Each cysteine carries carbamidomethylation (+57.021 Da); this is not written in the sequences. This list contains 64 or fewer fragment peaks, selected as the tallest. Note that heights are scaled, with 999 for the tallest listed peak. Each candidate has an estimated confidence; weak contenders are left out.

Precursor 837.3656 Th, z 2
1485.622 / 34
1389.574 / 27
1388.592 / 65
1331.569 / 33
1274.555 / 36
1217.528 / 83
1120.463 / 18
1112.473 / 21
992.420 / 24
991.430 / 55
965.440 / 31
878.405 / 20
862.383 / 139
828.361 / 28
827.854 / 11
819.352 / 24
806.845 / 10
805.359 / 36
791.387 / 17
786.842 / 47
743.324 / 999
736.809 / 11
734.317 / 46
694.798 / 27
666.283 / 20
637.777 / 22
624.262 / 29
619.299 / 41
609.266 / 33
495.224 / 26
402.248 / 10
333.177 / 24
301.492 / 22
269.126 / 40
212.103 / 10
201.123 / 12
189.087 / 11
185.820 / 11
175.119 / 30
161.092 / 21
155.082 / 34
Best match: TSPGGGPEEGGEGCGGLR - 0.99
Chemical formula: C65H104N22O28S
Calculated mass: 1672.7111 Da
Mass error: +3.3 ppm
Matched intensity: 85%
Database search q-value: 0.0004
Organism: Gallus gallus
Peak annotations:
1485.622 / 34 [unknown]
1389.574 / 27 [unknown]
1388.592 / 65 [y15]
1331.569 / 33 [y14]
1274.555 / 36 [y13]
1217.528 / 83 [y12]
1120.463 / 18 [y11]
1112.473 / 21 [unknown]
992.420 / 24 [unknown]
991.430 / 55 [y10]
965.440 / 31 [unknown]
878.405 / 20 [unknown]
862.383 / 139 [y9]
828.361 / 28 [p-H2O++]
827.854 / 11 [unknown]
819.352 / 24 [unknown]
806.845 / 10 [unknown]
805.359 / 36 [y8]
791.387 / 17 [unknown]
786.842 / 47 [y17++]
743.324 / 999 [y16++]
736.809 / 11 [unknown]
734.317 / 46 [y16-H2O++]
694.798 / 27 [y15++]
666.283 / 20 [y14++]
637.777 / 22 [y13++]
624.262 / 29 [unknown]
619.299 / 41 [y6]
609.266 / 33 [y12++]
495.224 / 26 [internal-PGGGPE]
402.248 / 10 [y4]
333.177 / 24 [unknown]
301.492 / 22 [unknown]
269.126 / 40 [internal-PGGG]
212.103 / 10 [internal-PGG]
201.123 / 12 [unknown]
189.087 / 11 [b2]
185.820 / 11 [unknown]
175.119 / 30 [y1]
161.092 / 21 [a2]
155.082 / 34 [internal-PG]

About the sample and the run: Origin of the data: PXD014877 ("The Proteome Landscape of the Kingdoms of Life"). The sample: organism: Gallus gallus; fraction: high-pH fraction 7. Enzyme: trypsin. MS/MS on Q Exactive, fragmentation by HCD.